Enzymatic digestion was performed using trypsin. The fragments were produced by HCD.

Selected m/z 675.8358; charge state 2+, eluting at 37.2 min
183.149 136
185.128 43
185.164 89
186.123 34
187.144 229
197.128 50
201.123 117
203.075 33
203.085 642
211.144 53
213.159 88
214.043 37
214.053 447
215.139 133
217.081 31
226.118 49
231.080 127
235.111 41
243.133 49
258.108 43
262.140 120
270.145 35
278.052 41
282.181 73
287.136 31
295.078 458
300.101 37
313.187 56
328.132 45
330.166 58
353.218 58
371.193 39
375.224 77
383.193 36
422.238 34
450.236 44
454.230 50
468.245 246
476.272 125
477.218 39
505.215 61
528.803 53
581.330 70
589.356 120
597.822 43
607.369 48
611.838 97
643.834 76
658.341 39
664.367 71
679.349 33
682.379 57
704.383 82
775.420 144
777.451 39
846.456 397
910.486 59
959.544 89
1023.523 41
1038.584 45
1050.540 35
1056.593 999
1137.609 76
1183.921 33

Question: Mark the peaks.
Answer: 262.140 y2 | 375.224 y3 | 476.272 y4 | 589.356 y5 | 704.383 y6 | 775.420 y7 | 846.456 y8 | 959.544 y9 | 1056.593 y10 | 528.803 y10^2 | 295.078 b2 | 505.215 b4 | 1038.584 y10-18 | 231.080 b2-64 | 328.132 b3-64 | 477.218 a4 | 643.834 precursor-64^2 | 258.108 internal AAD | 282.181 internal PIA | 330.166 internal DIT | 353.218 internal PIAA | 371.193 internal IAAD | 468.245 internal PIAAD | 581.330 internal PIAADI

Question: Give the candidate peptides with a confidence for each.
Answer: M(+15.99)M(+15.99)PIAADITLDK
P(correct): 0.99

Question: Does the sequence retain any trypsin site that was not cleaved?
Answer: None.